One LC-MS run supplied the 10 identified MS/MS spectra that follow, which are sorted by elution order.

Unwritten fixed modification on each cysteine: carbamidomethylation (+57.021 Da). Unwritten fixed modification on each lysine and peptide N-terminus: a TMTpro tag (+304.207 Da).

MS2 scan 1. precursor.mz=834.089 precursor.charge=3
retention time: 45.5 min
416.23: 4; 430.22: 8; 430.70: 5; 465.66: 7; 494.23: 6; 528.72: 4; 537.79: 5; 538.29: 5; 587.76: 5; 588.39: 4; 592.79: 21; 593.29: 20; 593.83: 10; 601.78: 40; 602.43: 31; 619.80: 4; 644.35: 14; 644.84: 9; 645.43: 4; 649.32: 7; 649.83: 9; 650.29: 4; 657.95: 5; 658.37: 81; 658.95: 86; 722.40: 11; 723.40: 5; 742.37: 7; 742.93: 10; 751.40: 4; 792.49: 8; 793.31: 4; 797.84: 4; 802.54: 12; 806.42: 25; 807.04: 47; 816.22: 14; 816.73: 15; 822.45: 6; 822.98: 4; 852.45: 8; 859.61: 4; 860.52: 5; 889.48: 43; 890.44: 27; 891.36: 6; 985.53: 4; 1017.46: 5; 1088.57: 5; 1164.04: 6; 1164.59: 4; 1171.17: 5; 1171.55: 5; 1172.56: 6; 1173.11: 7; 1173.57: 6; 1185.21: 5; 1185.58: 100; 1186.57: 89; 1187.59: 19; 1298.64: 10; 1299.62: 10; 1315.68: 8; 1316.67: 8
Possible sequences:
- SACVHAGSQLPAQPTSASAAER (99%)
Molecular formula: C97[13C]7H171N31[15N]2O36S; Calculated mass: 2499.2461 Da; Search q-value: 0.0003; Residues the ladder does not order: S1-V4, A6-G7, T15-R22
Fragment assignments: b5^2 at 430.22 | b7^2 at 494.23 | b8^2 at 537.79 | y12^2 at 593.29 | b9^2 at 601.78 | y13^2 at 649.83 | b10^2 at 658.37 | b4 at 722.40 | b4 M+1 at 723.40 | b12^2 at 742.37 | y8 at 792.49 | y8 M+1 at 793.31 | b13^2 at 806.42 | y9 at 889.48 | y9 M+1 at 890.44 | y10 at 1017.46 | y11 at 1088.57 | y12 at 1185.58 | y12 M+1 at 1186.57 | y13 at 1298.64 | b10 at 1315.68 | b10 M+1 at 1316.67

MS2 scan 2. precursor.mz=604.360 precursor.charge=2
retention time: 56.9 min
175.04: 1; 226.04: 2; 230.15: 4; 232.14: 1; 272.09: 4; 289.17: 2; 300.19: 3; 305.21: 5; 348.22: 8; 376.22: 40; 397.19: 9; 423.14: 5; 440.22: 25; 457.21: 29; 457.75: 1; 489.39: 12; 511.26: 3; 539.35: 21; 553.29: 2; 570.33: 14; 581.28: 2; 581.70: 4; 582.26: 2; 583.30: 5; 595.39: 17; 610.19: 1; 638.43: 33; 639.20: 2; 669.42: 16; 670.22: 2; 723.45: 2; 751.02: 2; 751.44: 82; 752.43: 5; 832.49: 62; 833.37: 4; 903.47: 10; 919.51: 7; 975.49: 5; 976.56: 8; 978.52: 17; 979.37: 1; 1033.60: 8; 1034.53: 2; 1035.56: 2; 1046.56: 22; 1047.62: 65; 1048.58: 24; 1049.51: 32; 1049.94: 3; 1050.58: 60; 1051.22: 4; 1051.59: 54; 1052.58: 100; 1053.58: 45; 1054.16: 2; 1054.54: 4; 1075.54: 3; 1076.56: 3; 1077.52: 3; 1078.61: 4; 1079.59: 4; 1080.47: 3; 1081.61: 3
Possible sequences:
- AYVIPAGGR (99%)
Molecular formula: C49[13C]7H91N13[15N]2O14; Calculated mass: 1206.7045 Da; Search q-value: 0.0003; Residues the ladder does not order: P5-A6
Fragment assignments: y1 at 175.04 | y2 at 232.14 | y3-NH3 at 272.09 | y3 at 289.17 | a1 at 348.22 | b1 at 376.22 | y5-NH3 at 440.22 | y5 at 457.21 | a2 at 511.26 | b2 at 539.35 | y6 at 570.33 | precursor-H2O^2 at 595.39 | b3 at 638.43 | y7 at 669.42 | a4 at 723.45 | b4 at 751.44 | b4 M+1 at 752.43 | y8 at 832.49 | y8 M+1 at 833.37 | b6 at 919.51 | b7 at 976.56 | b8 at 1033.60 | b8 M+1 at 1034.53

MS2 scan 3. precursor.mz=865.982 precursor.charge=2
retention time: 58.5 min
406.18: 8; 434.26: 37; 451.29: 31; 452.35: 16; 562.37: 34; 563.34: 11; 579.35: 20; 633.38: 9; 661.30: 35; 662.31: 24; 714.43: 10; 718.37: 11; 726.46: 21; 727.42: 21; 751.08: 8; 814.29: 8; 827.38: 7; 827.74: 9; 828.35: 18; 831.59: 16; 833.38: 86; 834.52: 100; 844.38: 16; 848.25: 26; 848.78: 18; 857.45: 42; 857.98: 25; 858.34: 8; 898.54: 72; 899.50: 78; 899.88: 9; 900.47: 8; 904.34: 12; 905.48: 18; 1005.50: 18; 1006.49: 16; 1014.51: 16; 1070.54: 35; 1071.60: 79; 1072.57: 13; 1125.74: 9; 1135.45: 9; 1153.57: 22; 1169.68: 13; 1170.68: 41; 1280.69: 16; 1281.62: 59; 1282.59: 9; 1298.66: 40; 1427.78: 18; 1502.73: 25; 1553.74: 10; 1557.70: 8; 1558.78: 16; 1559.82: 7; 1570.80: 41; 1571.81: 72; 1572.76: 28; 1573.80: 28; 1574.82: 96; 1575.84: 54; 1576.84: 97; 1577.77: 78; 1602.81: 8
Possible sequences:
- EQVGDATFQK (99%)
Molecular formula: C64[13C]14H125N15[15N]4O24; Calculated mass: 1729.9496 Da; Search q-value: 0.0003; Residues the ladder does not order: none
Fragment assignments: a1 at 406.18 | b1 at 434.26 | y1 at 451.29 | b2 at 562.37 | b2 M+1 at 563.34 | y2 at 579.35 | a3 at 633.38 | b3 at 661.30 | b4 at 718.37 | y3 at 726.46 | y4 at 827.38 | b5 at 833.38 | y5 at 898.54 | b6 at 904.34 | b7 at 1005.50 | y7 at 1070.54 | b8-NH3 at 1135.45 | y8 at 1169.68 | b9 or y9-NH3 at 1280.69

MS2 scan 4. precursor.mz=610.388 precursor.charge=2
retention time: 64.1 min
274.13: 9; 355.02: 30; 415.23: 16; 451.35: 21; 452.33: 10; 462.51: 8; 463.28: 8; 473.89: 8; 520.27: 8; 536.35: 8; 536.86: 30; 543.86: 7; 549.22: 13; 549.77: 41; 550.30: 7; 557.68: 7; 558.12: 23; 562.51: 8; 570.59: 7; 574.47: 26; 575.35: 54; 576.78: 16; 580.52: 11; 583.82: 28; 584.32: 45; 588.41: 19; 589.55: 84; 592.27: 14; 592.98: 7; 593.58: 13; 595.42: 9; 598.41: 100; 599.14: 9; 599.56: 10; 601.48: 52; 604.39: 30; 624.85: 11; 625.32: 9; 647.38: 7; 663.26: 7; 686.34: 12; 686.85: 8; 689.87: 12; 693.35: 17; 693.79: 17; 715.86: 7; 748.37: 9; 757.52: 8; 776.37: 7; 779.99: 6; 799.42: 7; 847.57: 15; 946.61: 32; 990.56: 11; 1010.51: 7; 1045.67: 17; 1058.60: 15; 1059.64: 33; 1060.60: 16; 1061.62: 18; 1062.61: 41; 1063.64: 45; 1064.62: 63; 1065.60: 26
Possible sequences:
- GTAITVVVR (90%)
Molecular formula: C48[13C]7H99N13[15N]2O15; Calculated mass: 1218.7621 Da; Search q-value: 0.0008; Residues the ladder does not order: G1-T2
Fragment assignments: y2 at 274.13 | precursor-H2O^2 at 601.48 | b4 at 647.38 | y6 at 686.34 | b5 at 748.37 | y7 at 757.52 | b6 at 847.57 | b7 at 946.61 | b8 at 1045.67

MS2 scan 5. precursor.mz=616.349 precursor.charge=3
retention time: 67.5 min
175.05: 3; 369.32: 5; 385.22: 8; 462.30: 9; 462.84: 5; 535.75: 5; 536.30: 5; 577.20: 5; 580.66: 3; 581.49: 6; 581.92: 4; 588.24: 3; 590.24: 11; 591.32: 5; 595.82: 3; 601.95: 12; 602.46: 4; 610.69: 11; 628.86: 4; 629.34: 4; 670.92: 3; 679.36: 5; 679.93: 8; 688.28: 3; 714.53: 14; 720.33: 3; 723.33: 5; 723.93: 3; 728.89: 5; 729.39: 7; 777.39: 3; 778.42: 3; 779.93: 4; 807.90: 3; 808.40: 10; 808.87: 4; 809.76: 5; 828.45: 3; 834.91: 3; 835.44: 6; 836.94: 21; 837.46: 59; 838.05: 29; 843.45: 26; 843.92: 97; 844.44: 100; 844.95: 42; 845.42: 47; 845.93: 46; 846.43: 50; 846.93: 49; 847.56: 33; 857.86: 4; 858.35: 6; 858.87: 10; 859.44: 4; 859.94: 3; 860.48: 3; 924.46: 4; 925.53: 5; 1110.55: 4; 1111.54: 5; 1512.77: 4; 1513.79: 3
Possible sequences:
- KGEFWTVTDR (90%)
Molecular formula: C72[13C]14H133N17[15N]4O23; Calculated mass: 1846.0234 Da; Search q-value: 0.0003; Residues the ladder does not order: G2-E3, T8-D9
Fragment assignments: y1 at 175.05 | b1^2 at 369.32 | b3^2 at 462.30 | precursor-H2O^3 at 610.69 | b5^2 at 628.86 | b6^2 at 679.36 | b7^2 at 728.89 | y6 at 777.39 | b9^2 at 837.46 | y7 at 924.46 | y9 at 1110.55

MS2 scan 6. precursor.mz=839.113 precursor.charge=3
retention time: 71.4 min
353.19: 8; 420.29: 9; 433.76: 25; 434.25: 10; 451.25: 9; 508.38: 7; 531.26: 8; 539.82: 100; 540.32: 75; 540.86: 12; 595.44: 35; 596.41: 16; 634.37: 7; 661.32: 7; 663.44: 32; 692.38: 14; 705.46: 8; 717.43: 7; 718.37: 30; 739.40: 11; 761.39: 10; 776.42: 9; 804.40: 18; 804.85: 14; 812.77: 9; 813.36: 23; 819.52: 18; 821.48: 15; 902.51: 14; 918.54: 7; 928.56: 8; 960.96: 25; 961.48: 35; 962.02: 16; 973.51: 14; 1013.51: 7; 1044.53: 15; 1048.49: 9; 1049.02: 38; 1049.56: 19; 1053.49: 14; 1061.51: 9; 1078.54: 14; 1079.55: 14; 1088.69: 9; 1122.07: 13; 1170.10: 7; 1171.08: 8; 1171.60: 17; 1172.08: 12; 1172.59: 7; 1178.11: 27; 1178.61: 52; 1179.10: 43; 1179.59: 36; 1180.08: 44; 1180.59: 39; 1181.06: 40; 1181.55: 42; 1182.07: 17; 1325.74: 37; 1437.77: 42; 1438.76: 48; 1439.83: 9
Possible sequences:
- DAGIASVAVYADPDRDALHVR (99%)
Molecular formula: C103[13C]7H176N30[15N]2O35; Calculated mass: 2514.3151 Da; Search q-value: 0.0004; Residues the ladder does not order: G3-I4, A5-S6, A8-V9, Y10-D12, P13-D14, R15-D16, A17-L18
Fragment assignments: b1 at 420.29 | y7^2 at 433.76 | y9^2 at 539.82 | y5 at 595.44 | y5 M+1 at 596.41 | b4 at 661.32 | y6-H2O at 692.38 | y12-H2O^2 at 705.46 | b6 at 819.52 | b7 at 918.54 | b16^2 at 961.48 | y19^2 at 1013.51 | y20^2 at 1049.02 | b18^2 at 1053.49 | y9-NH3 at 1061.51 | y9 at 1078.54 | b9 at 1088.69 | b19^2 at 1122.07 | b20^2 at 1171.60 | b12 at 1437.77

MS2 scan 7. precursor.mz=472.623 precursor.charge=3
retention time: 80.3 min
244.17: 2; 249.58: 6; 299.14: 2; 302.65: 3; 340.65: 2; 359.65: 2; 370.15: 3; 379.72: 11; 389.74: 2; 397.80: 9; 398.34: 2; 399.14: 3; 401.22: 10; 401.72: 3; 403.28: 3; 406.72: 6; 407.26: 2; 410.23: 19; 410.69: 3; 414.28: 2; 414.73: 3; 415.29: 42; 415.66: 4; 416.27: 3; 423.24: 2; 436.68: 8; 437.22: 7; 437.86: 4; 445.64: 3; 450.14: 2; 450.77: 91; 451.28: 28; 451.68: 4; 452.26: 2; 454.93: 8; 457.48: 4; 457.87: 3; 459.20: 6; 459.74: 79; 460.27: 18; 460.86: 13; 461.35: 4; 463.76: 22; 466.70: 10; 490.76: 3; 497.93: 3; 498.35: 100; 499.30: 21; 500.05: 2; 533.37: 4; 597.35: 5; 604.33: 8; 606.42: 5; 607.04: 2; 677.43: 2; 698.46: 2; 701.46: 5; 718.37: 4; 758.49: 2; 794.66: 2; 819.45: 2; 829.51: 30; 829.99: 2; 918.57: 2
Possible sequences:
- DLANTVPLLR (99%)
Molecular formula: C57[13C]7H111N15[15N]2O18; Calculated mass: 1414.8469 Da; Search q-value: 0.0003; Residues the ladder does not order: D1-L2, L8-R10
Fragment assignments: y7-H2O^2 at 397.80 | y3 at 401.22 | y7^2 at 406.72 | b5^2 at 410.23 | b6-H2O^2 at 450.77 | b6^2 at 459.74 | precursor-H2O^3 at 466.70 | y4 at 498.35 | y4 M+1 at 499.30 | b2 at 533.37 | y5 at 597.35 | b3 at 604.33 | y6 at 698.46 | b4 at 718.37 | b5 at 819.45 | b6 at 918.57

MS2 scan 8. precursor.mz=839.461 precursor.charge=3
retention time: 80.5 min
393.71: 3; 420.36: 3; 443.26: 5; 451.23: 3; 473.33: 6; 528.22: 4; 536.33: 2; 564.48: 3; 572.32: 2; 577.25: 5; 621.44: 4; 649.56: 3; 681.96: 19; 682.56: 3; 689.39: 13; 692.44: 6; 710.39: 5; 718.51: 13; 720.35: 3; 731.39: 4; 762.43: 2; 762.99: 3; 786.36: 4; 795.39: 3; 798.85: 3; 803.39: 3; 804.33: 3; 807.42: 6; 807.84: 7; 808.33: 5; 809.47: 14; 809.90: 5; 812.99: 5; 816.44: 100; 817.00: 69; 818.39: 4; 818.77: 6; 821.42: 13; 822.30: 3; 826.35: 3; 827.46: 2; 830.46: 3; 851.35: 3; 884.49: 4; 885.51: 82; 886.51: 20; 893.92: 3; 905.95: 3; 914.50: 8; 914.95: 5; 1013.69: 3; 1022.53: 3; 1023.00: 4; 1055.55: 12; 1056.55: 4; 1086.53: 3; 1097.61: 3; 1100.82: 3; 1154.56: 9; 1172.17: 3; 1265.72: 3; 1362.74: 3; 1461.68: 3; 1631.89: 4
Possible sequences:
- SAPEPVPDGPPLPDGTLVGAAVR (90%)
Molecular formula: C106[13C]7H183N27[15N]2O35; Calculated mass: 2515.3607 Da; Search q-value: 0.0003; Residues the ladder does not order: S1-E4, P5-V6, P7-D8, P11-L12, P13-L17, G19-A20, A21-R23
Fragment assignments: y5 at 473.33 | y11^2 at 528.22 | y6 at 572.32 | y14^2 at 681.96 | b4 at 689.39 | y15^2 at 710.39 | b12^2 at 731.39 | y17^2 at 816.44 | b6 at 885.51 | b6 M+1 at 886.51 | y19^2 at 914.50 | b18^2 at 1022.53 | y11 at 1055.55 | y11 M+1 at 1056.55 | b20^2 at 1086.53 | b8 at 1097.61 | b9 at 1154.56 | y13 at 1265.72 | y14 at 1362.74 | b12 at 1461.68 | y17 at 1631.89

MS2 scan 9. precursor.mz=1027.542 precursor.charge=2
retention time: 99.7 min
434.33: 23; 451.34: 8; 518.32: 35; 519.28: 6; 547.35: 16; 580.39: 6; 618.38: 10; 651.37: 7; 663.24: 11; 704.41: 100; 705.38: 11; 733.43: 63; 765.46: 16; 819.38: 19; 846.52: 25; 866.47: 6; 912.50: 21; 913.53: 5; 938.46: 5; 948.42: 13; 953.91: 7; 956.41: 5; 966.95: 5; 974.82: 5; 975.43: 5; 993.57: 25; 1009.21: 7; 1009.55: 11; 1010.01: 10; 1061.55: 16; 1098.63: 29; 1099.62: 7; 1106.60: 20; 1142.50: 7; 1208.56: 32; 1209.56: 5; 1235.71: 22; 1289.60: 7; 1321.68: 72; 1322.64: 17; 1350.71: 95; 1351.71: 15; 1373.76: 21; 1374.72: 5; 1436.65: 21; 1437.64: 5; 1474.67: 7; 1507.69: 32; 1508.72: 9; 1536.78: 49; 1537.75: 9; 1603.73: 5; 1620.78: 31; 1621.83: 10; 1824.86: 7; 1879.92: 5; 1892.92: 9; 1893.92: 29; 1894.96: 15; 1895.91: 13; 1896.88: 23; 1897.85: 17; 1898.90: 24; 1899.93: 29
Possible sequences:
- EIADIFLEDGEPVFR (99%)
Molecular formula: C88[13C]7H145N19[15N]2O29; Calculated mass: 2053.0693 Da; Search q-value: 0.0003; Residues the ladder does not order: G10-E11, P12-F14
Fragment assignments: b1 at 434.33 | y4 at 518.32 | b2 at 547.35 | b3 at 618.38 | y6 at 704.41 | b4 at 733.43 | y7 at 819.38 | b5 at 846.52 | y8 at 948.42 | b6-H2O at 975.43 | b6 at 993.57 | y9 at 1061.55 | b7 at 1106.60 | y10 at 1208.56 | y10 M+1 at 1209.56 | b8 at 1235.71 | y11 at 1321.68 | y11 M+1 at 1322.64 | b9 at 1350.71 | b9 M+1 at 1351.71 | y12 at 1436.65 | y12 M+1 at 1437.64 | y13 at 1507.69 | y13 M+1 at 1508.72 | b11 at 1536.78 | b11 M+1 at 1537.75 | y14-NH3 at 1603.73 | y14 at 1620.78 | y14 M+1 at 1621.83 | b14 at 1879.92

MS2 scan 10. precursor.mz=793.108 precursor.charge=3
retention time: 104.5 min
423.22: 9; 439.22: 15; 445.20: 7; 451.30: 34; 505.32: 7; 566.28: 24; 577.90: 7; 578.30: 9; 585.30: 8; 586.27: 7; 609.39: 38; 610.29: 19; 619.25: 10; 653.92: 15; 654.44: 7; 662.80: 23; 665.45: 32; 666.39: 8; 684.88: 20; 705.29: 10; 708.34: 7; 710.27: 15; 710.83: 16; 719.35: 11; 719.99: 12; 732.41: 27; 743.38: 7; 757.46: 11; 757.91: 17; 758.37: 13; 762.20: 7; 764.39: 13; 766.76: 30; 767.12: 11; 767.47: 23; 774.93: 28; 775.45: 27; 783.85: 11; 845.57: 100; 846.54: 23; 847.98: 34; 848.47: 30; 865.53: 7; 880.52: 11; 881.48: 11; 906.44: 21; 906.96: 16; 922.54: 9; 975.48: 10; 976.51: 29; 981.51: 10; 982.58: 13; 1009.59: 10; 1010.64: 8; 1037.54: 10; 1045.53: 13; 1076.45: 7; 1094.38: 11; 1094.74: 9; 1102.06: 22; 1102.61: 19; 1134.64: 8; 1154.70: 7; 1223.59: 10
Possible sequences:
- WQLIPLVEGDGTVVDYIR (99%)
Molecular formula: C104[13C]7H174N24[15N]2O31; Calculated mass: 2376.3014 Da; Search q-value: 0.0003; Residues the ladder does not order: W1-L3, P5-V7, E8-G9
Fragment assignments: y3 at 451.30 | y4 at 566.28 | b7^2 at 577.90 | y5 at 665.45 | y5 M+1 at 666.39 | b3 at 732.41 | y6 at 764.39 | y14^2 at 766.76 | b4 at 845.57 | b4 M+1 at 846.54 | b13-H2O^2 at 847.98 | y7 at 865.53 | y8 at 922.54 | y9 at 1037.54 | b16^2 at 1045.53 | b17^2 at 1102.06 | b7 at 1154.70 | y11 at 1223.59

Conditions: Species sampled: Streptomyces formicae. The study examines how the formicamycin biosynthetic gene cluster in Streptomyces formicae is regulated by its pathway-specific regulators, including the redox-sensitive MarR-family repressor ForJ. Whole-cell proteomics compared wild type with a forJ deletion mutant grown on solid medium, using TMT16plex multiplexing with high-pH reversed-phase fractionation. Recorded for this sample: material: whole-cell biomass; medium: SFM agar; time: 5 days growth. Digestion was done with trypsin. Spectra from Orbitrap Eclipse, fragmentation method CID. MS2 resolution: low (0.5 m/z tolerance).